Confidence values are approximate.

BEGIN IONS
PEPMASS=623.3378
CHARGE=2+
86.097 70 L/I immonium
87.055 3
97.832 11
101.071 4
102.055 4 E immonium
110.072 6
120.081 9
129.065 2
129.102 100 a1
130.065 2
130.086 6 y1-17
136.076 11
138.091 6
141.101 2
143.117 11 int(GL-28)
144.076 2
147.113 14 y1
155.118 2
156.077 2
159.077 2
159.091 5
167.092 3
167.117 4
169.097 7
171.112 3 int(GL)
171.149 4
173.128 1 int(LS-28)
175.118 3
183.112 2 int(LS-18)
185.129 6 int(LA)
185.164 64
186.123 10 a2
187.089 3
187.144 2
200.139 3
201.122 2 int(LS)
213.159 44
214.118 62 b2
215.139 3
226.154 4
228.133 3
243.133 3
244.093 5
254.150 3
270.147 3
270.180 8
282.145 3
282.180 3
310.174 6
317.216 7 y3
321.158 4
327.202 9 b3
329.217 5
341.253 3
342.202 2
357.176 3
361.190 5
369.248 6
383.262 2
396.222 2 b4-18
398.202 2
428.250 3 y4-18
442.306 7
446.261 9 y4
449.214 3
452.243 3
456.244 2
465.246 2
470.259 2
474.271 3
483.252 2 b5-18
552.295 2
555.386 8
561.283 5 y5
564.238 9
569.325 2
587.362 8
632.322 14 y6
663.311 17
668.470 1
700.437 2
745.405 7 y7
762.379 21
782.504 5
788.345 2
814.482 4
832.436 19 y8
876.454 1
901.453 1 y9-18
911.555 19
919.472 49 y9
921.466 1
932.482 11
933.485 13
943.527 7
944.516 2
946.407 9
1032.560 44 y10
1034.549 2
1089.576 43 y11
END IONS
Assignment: [Carbamidomethyl]-VGLSSLADEGIK (confidence 75%)

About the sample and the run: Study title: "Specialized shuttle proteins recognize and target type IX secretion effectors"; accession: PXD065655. The sample originates from Flavobacterium johnsoniae. Cells cross-linked with DSSO, lysed in DDM, anti-GFP agarose pull-down, short SDS-PAGE stacking, in-gel trypsin digest; nanoLC C18 50 cm, Q Exactive Plus, data-dependent top-10 HCD, label-free quantification. Sample conditions: strain: CJ1827 (streptomycin-resistant derivative of ATCC 17061); material: cell lysate; medium: Casitone Yeast Extract (CYE); extract: anti-GFP co-immunoprecipitation after DSSO cross-linking. Enzymatic digestion was performed using trypsin. Run on Q Exactive Plus. The peak lists were processed by MaxQuant, which moves fragments of known charge to their 1+ m/z.